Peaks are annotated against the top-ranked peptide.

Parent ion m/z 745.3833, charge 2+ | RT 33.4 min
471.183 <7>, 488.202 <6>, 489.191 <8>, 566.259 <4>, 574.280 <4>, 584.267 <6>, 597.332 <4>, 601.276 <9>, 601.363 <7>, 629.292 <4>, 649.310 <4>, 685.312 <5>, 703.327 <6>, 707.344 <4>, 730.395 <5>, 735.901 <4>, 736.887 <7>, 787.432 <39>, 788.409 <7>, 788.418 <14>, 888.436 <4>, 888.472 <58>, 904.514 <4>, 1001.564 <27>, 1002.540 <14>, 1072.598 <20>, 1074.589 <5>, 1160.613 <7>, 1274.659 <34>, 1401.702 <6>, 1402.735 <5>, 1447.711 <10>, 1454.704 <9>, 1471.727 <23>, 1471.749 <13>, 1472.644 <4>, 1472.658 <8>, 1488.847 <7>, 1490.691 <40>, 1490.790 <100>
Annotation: y5 at 601.36 | y6 +E at 730.40 | y7 +G at 787.43 | y8 +T at 888.47 | y9 +L at 1001.56 | y10 +A at 1072.60 | y12 +N(+0.98)S at 1274.66 | y13 +Q at 1402.74 | b5 at 489.19 | b7 +LT at 703.33 | b5-18 at 471.18 | b6-18 at 584.27 | b7-18 at 685.31
Top candidate: SQN(+0.98)SALTGENNLLK, probability 70%

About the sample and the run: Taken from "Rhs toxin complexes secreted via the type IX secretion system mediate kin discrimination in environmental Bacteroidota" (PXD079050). This one is from Chryseobacterium nematophagum. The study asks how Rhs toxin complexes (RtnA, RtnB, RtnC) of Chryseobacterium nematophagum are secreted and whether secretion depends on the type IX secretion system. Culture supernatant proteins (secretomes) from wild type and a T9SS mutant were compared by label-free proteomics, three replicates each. Sample conditions: material: culture supernatant (secreted proteins); time: overnight culture; extract: TCA precipitation. Protease used: trypsin. Instrument used: timsTOF HT.